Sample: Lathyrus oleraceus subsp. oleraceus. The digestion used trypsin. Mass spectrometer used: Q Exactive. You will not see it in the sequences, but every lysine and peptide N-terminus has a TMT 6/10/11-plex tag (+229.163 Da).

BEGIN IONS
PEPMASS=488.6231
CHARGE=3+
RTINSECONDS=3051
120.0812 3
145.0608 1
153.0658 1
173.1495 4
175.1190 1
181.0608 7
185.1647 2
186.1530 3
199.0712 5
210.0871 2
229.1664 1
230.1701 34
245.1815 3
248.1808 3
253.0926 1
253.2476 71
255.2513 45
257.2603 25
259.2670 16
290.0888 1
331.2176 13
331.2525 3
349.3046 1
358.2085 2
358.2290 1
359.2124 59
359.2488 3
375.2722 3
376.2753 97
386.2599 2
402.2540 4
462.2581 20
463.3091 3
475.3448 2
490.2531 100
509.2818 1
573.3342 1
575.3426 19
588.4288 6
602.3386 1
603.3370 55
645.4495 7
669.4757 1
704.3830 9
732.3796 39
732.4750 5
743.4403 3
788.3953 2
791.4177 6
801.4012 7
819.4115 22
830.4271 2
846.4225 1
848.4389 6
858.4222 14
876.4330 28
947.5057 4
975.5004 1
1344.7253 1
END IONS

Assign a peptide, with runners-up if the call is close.
EMIESGVIK (confidence 99%)

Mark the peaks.
m/z 145.0608: int SG
m/z 230.1701: cleaved tag
m/z 245.1815: y2++
m/z 331.2176: a1+
m/z 358.2290: y5-NH3++
m/z 359.2124: b1+
m/z 359.2488: y1-NH3+
m/z 376.2753: y1+
m/z 462.2581: a2+
m/z 490.2531: b2+
m/z 575.3426: a3+
m/z 588.4288: y3+
m/z 603.3370: b3+
m/z 645.4495: y4+
m/z 704.3830: a4+
m/z 732.3796: b4+
m/z 732.4750: y5+
m/z 791.4177: a5+
m/z 801.4012: b5-H2O+
m/z 819.4115: b5+
m/z 848.4389: a6+
m/z 858.4222: b6-H2O+
m/z 876.4330: b6+
m/z 947.5057: a7+
m/z 975.5004: b7+

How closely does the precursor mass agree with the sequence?
theoretical_mz=488.6230; error=+0.3 ppm.